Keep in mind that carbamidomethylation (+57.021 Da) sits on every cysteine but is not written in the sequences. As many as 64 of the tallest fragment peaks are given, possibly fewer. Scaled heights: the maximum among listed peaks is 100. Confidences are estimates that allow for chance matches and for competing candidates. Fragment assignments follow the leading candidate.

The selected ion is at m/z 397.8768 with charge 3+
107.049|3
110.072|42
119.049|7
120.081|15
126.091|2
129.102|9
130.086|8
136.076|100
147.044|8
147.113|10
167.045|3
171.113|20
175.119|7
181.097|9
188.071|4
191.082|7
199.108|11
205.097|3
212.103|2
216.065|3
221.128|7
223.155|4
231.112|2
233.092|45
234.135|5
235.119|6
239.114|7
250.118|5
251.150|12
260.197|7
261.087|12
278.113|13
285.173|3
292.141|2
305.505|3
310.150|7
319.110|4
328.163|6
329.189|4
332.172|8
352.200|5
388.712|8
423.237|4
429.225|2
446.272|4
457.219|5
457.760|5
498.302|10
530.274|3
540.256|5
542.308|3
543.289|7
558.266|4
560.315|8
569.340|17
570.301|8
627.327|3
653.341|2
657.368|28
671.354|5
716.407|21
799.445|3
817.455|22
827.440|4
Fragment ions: 147.113 y1 +K, 260.197 y2 +L, 498.302 y4 +TH, 569.340 y5 +A, 285.173 y5++, 716.407 y6 +F, 817.455 y7 +T, 457.760 y8++ +P, 278.113 b2 +YN, 129.102 y1-H2O, 130.086 y1-NH3, 799.445 y7-H2O, 261.087 b2-NH3, 250.118 a2, 171.113 int. PT-CO, 181.097 int. PT-H2O, 199.108 int. PT, 212.103 int. NP, 223.155 int. HL-CO, 239.114 int. TH, 251.150 int. HL, 292.141 int. ATH-H2O, 310.150 int. ATH, 352.200 int. THL, 423.237 int. ATHL, 457.219 int. FATH, 110.072 imm. H, 120.081 imm. F, 136.076 imm. Y
Sequence: YNPTFATHLK, probability 0.99
Mods: none | Chemical formula: C56H82N14O15 | Error: +0.1 ppm | Backbone bonds with an ion: 7 of 9 | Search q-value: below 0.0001 | Protein: UDP-N-acetylmuramate--L-alanine ligase (murC, A0AAI8MPB9) | Protein positions: 391-400 | Measured neutral mass: 1190.609 Da | Order not shown by the fragments: Y1-N2, T7-H8

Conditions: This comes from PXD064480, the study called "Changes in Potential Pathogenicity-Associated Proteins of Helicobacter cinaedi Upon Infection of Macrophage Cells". The sample was obtained from Helicobacter cinaedi CCUG 18818 = ATCC BAA-847. Sample details: strain: ATCC BAA-847. Digest: trypsin. What were the spectra measured on? Q Exactive HF.